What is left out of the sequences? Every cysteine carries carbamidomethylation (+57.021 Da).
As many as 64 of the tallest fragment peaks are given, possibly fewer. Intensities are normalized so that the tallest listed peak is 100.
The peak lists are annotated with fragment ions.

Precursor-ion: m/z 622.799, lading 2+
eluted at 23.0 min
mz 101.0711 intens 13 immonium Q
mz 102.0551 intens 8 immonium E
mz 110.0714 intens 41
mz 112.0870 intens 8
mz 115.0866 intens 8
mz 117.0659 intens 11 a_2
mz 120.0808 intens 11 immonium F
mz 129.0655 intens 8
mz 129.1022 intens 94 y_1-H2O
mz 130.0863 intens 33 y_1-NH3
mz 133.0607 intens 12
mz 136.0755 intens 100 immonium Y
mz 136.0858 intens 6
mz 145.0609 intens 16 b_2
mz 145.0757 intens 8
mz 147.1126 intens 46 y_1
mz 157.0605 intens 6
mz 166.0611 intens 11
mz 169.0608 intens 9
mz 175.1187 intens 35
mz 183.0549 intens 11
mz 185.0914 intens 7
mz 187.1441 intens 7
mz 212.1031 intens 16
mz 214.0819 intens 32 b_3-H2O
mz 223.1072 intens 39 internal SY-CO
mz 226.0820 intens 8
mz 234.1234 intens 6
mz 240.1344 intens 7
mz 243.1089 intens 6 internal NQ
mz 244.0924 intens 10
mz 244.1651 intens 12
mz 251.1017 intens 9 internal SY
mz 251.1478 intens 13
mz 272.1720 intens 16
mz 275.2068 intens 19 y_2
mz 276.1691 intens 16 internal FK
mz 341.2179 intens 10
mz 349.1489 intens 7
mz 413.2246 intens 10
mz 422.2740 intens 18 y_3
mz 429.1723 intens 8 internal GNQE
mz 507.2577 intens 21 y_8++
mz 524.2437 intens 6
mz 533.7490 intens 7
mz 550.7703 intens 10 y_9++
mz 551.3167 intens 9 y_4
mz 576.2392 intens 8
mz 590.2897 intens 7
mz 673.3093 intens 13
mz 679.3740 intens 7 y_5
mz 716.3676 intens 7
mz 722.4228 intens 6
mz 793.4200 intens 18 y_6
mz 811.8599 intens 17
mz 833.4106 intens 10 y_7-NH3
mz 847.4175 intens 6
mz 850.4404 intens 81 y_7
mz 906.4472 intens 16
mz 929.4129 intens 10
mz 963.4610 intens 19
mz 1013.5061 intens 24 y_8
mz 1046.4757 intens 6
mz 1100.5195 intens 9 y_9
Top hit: GSSYGNQEFKK
Estimated probability: 0.99
Elemental formula: C54H81N15O19 | Monoisotopic mass: 1243.5833 Da | Backbone bonds with an ion: 9 of 10 | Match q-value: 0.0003 | Protein's organism: Homo sapiens | Residues the ladder does not order: G1-S2

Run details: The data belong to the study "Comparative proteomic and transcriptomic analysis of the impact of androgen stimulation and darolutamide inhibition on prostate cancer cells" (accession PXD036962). The origin of the sample is Homo sapiens. Recorded for this sample: strain: VCaP; material: prostate cancer cell line. Protease used: trypsin. MS2 spectra: HCD, acquired on Q Exactive Plus.